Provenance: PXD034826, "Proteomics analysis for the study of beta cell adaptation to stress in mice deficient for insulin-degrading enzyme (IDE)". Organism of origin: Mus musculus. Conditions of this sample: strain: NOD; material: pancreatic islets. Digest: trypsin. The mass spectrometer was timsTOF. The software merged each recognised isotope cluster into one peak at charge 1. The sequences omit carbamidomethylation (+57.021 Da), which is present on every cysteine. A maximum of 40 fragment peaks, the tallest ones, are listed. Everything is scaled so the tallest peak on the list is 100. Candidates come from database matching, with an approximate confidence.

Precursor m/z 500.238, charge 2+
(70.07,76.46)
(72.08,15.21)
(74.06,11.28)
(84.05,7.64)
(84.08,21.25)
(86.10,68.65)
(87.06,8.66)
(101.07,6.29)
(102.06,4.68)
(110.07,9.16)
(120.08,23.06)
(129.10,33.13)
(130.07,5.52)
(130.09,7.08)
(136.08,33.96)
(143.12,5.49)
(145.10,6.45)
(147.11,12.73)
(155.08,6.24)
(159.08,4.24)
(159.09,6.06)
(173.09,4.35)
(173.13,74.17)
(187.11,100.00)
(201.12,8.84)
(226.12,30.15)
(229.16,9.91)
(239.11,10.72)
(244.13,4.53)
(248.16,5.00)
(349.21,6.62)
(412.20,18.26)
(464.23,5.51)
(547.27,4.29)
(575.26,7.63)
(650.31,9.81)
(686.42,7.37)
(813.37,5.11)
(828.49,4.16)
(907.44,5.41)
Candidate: THPQWYPA - strong, 95%
PTMs: none
Calculated monoisotopic mass: 998.4610 Da
Share of listed intensity explained: 44%
Cleavages seen: 4 of 7
Order not fixed by the main ion series: T1-H2, P3-Q4, P7-A8
Labelled peaks: 70.07 [Imm-P], 74.06 [a1], 84.05 [Imm-Q-NH3], 101.07 [Imm-Q], 110.07 [Imm-H], 136.08 [Imm-Y], 159.09 [Imm-W], 187.11 [y2], 239.11 [b2], 412.20 [int(PQW)], 464.23 [b4], 575.26 [int(PQWY)], 650.31 [b5], 813.37 [b6]